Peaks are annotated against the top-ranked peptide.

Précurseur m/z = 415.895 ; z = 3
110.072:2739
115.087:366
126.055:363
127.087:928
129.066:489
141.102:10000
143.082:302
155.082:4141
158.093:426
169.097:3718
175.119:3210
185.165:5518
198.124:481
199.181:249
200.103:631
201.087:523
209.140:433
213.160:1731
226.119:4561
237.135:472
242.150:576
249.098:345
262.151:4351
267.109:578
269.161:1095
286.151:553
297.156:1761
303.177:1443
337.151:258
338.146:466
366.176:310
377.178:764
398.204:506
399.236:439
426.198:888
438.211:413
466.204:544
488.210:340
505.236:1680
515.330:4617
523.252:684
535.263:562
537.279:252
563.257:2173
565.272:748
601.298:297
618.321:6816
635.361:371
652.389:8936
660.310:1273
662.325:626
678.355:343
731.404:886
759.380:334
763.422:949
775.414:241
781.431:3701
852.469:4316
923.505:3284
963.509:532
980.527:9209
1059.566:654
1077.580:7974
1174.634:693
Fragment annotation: 175.119 (y(1)), 303.177 (y(2)), 515.330 (y(4)), 652.389 (y(5)), 781.431 (y(6)), 852.469 (y(7)), 923.505 (y(8)), 980.527 (y(9)), 1077.580 (y(10)), 1174.634 (y(11)), 169.097 (b(2)), 366.176 (b(8)++), 158.093 (y(1)-NH3), 286.151 (y(2)-NH3), 399.236 (y(3)-NH3), 635.361 (y(5)-NH3), 763.422 (y(6)-H2O), 963.509 (y(9)-NH3), 1059.566 (y(10)-H2O), 141.102 (a(2)), 115.087 (internal AA-CO), 127.087 (internal PG-CO), 129.066 (internal GA), 143.082 (internal AA), 155.082 (internal PG), 185.165 (internal VL-CO), 200.103 (internal GAA), 201.087 (internal AE), 209.140 (internal HV-CO), 213.160 (internal VL), 226.119 (internal PGA), 237.135 (internal HV), 242.150 (internal LQ), 249.098 (internal EH-H2O), 267.109 (internal EH), 297.156 (internal PGAA), 338.146 (internal AEH), 426.198 (internal PGAAE), 523.252 (internal PPGAAE), 563.257 (internal PGAAEH), 110.072 (imm(H))
Shortlist:
1) APPGAAEHVLQR (firm, 99%)
Modifications: none | Intensity explained: 80% | Backbone bonds with an ion: 10 of 11 | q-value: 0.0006 | Precursor neutral mass: 1244.663 Da

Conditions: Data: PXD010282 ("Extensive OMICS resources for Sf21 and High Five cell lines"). The study's record names Spodoptera frugiperda and Trichoplusia ni. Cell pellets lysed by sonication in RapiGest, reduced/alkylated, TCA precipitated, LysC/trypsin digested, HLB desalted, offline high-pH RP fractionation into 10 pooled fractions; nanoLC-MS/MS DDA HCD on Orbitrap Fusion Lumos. Sample details: strain: Sf21; material: cells; extract: tryptic peptides, high pH reversed-phase prefractionated; method: MaxQuant Andromeda peak list, HCD FTMS. Protein digestion was performed with trypsin. These are deconvoluted peaks, so an ion of higher charge, the precursor included, can appear at its 1+ m/z.